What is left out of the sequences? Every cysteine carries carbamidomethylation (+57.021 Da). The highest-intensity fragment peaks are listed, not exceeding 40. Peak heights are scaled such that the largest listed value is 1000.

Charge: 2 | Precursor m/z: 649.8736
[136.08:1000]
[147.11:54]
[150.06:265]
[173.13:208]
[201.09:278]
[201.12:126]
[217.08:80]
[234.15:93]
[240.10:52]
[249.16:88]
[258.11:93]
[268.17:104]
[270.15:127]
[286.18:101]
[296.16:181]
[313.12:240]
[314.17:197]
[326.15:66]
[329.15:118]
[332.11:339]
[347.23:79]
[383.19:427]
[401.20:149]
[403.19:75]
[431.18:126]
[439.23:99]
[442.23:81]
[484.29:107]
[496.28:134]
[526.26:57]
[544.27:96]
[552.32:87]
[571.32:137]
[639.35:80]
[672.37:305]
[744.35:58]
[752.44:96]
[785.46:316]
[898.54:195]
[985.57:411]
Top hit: (ac)-ASLSLLTSHLSK [0.99]
Modified residues: acetylation on the N-terminus
Calculated monoisotopic mass: 1297.7242 Da
Error: +6.5 ppm
Matched intensity: 53%
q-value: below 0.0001
Measured neutral mass: 1297.733 Da
Stretches of unproven order: A1-S2
Annotated peaks:
[136.08:1000] <?>
[147.11:54] <y1+>
[150.06:265] <?>
[173.13:208] <int(SL-CO)>
[201.09:278] <b2+>
[201.12:126] <int(SL)>
[217.08:80] <?>
[234.15:93] <y2+>
[240.10:52] <?>
[249.16:88] <?>
[258.11:93] <?>
[268.17:104] <?>
[270.15:127] <?>
[286.18:101] <a3+>
[296.16:181] <b3-H2O+>
[313.12:240] <?>
[314.17:197] <b3+>
[326.15:66] <int(TSH)>
[329.15:118] <?>
[332.11:339] <?>
[347.23:79] <y3+>
[383.19:427] <b4-H2O+>
[401.20:149] <b4+>
[403.19:75] <?>
[431.18:126] <?>
[439.23:99] <int(LTSH)>
[442.23:81] <?>
[484.29:107] <y4+>
[496.28:134] <b5-H2O+>
[526.26:57] <?>
[544.27:96] <?>
[552.32:87] <?>
[571.32:137] <y5+>
[639.35:80] <?>
[672.37:305] <y6+>
[744.35:58] <?>
[752.44:96] <?>
[785.46:316] <y7+>
[898.54:195] <y8+>
[985.57:411] <y9+>

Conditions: Origin (species): Bombyx mori. Experimental condition: material: whole animal; time: egg, freshly laid (white); stage: egg. Proteins were digested with trypsin. Fragmentation: HCD; instrument: Orbitrap Exploris 480.